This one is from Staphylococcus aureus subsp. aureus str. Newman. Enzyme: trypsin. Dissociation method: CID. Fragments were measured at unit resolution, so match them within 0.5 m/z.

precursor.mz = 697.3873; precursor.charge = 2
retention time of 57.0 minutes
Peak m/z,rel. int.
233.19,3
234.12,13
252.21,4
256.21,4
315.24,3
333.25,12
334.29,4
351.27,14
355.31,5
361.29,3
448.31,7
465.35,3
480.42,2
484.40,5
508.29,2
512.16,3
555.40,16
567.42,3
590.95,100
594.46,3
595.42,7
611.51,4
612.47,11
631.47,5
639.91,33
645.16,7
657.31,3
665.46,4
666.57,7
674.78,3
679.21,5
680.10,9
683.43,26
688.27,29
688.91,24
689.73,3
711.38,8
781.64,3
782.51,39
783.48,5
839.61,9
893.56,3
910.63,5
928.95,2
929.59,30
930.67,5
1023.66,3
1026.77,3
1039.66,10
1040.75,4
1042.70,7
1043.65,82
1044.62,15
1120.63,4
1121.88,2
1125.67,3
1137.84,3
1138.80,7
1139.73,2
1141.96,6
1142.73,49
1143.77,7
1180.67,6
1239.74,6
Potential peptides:
1. DK[+8.0142]VNFVQAEVTK[+8.0142]: firm
Theoretical neutral mass: 1392.7584 Da
Mass error: +1.2 ppm
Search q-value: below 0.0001
Order taken from the database: none
Annotated peaks: 1043.65 -> y9 | 1142.73 -> y10 | 782.51 -> y7 | 639.91 -> y11++ | 929.59 -> y8 | 688.27 -> precursor-H2O++ | 683.43 -> y6 | 555.40 -> y5 | 1044.62 -> y9 M+1 | 351.27 -> b3 | 234.12 -> b2-H2O | 333.25 -> b3-H2O | 612.47 -> b5 | 1039.66 -> b9 | 839.61 -> b7 | 711.38 -> b6 | 448.31 -> b4-NH3 | 1143.77 -> y10 M+1 | 1138.80 -> b10 | 595.42 -> b5-NH3 | 1239.74 -> b11 | 484.40 -> y4 | 930.67 -> y8 M+1 | 355.31 -> y3 | 783.48 -> y7 M+1 | 910.63 -> b8 | 665.46 -> y6-H2O | 252.21 -> b2 | 256.21 -> y2 | 1040.75 -> b9 M+1 | 1120.63 -> b10-H2O | 594.46 -> b5-H2O | 465.35 -> b4 | 1125.67 -> y10-NH3 | 893.56 -> b8-NH3 | 1139.73 -> b10 M+1